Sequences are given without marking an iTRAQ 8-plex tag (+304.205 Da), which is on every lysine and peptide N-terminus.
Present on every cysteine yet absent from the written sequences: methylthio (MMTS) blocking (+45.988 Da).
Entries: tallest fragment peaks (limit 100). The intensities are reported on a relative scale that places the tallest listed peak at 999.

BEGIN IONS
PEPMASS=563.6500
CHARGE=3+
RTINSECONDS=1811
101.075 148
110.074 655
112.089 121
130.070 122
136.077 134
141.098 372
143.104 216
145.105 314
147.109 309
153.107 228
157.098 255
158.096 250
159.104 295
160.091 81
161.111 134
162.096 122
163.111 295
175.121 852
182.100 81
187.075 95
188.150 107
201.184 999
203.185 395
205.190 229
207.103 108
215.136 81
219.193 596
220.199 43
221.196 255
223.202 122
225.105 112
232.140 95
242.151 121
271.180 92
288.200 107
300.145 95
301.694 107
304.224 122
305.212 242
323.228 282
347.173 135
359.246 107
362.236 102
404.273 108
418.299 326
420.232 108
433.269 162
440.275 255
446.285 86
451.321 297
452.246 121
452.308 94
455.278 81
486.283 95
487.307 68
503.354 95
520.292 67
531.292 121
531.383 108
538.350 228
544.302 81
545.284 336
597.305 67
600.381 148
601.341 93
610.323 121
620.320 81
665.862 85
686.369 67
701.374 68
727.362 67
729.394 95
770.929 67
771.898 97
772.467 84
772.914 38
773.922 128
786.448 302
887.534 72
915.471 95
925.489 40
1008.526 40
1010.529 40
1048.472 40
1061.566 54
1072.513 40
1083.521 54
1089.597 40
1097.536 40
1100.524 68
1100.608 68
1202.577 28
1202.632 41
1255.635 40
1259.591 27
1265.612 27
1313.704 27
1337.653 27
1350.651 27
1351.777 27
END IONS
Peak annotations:
y1 +R	175.121
y2 +L	288.200
y3 +A	359.246
y4 +Q	487.307
y5 +L	600.381
y7 +GE	786.448
b1 +Q	433.269
b6²⁺	452.246
b8²⁺ +GE	545.284
b9 +L	1202.632
b10²⁺ +Q	665.862
b11²⁺ +A	701.374
y2-NH3	271.180
y11-NH3	1083.521
y12-NH3²⁺	620.320
b8-NH3	1072.513
whole tag	305.212
Top hit: QRGGAEGELQALR
Probability: 0.99
Runners-up: none in contention
Modifications: only the fixed ones
Calculated monoisotopic mass: 1687.9272 Da
Error: +0.6 ppm
Bond coverage: 7 of 12
Protein match: Plectin (PLEC, Q15149)
Organism: Homo sapiens
Neutral mass: 1687.928 Da
Residues whose order the peaks leave open: R2-E6, G7-E8

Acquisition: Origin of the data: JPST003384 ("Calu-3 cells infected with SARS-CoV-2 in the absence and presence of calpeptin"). The sample derives from Homo sapiens. The sample: strain: Calu-3; material: cells. Protease: trypsin. Recorded on TripleTOF 5600.